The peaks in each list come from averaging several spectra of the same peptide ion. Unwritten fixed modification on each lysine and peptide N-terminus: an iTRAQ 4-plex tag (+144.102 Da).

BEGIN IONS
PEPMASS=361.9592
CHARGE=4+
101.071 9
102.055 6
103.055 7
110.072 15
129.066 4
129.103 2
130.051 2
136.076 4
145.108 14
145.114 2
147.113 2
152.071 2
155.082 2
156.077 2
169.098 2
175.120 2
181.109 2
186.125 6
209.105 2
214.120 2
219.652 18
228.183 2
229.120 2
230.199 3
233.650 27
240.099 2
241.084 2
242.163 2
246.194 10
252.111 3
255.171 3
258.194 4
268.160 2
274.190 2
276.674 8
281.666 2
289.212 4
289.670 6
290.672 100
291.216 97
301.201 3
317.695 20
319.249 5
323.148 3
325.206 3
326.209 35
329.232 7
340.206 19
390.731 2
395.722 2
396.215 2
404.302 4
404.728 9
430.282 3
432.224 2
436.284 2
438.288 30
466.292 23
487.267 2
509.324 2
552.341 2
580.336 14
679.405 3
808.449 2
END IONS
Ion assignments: b4^2 290.672, y1 291.216, y2 438.288, b3^2 233.650, b3 466.292, b5^2 340.206, Imm-H 110.072, b4 580.336, tag ion 145.108, Imm-Q 101.071, b6^2 404.728, b2 329.232, internal-NV-CO 186.125, Imm-E 102.055, b1 258.194, a1 230.199, b5 679.405, internal-HN 252.111, internal-AHN 323.148, internal-AH 209.105, internal-AH-CO 181.109, a4 552.341, b6-NH3^2 396.215, y1-NH3 274.190, y3 509.324, internal-VE 229.120, internal-NV 214.120, b6 808.449, b6-H2O^2 395.722, b4-H2O^2 281.666
Peptide: IAHNVEQAFK
ID confidence: 0.99
Modifications: only the fixed ones
Chemical formula: C60[13C]6H105N17[15N]2O17
Theoretical neutral mass: 1443.8078 Da
Explained intensity: 70%

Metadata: Material from Plasmodium falciparum was analysed. Precursors were fragmented using HCD.